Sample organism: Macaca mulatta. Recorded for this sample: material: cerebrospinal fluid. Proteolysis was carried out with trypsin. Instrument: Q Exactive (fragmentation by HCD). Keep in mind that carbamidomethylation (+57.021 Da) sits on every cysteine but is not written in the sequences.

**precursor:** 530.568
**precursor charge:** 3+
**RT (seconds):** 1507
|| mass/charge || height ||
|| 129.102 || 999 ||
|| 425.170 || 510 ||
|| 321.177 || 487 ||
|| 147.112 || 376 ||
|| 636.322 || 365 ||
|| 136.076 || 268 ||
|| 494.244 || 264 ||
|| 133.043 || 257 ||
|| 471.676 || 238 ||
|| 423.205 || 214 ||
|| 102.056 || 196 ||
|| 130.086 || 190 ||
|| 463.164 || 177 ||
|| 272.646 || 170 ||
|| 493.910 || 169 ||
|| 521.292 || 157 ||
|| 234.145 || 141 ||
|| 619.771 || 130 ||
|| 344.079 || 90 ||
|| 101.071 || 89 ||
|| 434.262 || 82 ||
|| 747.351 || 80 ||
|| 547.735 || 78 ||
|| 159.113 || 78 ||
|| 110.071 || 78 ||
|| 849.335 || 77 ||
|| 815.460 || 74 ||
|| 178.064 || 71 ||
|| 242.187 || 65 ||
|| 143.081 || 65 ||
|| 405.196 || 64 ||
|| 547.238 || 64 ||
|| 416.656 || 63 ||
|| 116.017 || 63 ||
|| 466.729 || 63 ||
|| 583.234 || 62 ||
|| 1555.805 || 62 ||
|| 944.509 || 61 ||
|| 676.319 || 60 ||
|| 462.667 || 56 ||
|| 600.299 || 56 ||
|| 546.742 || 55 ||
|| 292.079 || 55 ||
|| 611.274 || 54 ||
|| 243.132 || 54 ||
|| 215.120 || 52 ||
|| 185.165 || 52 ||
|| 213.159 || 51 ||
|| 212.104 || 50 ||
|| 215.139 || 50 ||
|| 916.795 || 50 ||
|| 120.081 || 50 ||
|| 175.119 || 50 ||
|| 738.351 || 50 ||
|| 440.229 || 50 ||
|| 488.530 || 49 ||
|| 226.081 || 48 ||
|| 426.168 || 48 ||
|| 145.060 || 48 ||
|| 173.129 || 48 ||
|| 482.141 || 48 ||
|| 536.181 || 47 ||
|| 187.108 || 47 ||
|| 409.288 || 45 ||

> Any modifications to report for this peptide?
No, none to report.

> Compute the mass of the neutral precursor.
Take the m/z, subtract 1.00728, multiply what remains by 3, and you get 1588.682 Da.

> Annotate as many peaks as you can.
{"147.112": "y1", "234.145": "y2", "321.177": "y3", "434.262": "y4", "521.292": "y5", "636.322": "y6", "423.205": "b3", "212.104": "b3(2+)", "583.234": "b4", "129.102": "y1-H2O", "130.086": "y1-NH3", "747.351": "y7-NH3", "405.196": "b3-H2O", "101.071": "Q immonium", "102.056": "E immonium", "133.043": "C(cam) immonium", "136.076": "Y immonium"}

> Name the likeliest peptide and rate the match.
KYMCENQDSISSK
Conf.: 99%

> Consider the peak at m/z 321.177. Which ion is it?
The signal at m/z 321.177 corresponds to y3, namely the last 3 residues (SSK), charge 1+.

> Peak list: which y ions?
y1, y2, y3, y4, y5 and y6.

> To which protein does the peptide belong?
Albumin (ALB, Q28522), residues 278 to 290; the same sequence is also encoded elsewhere (other genes: 1).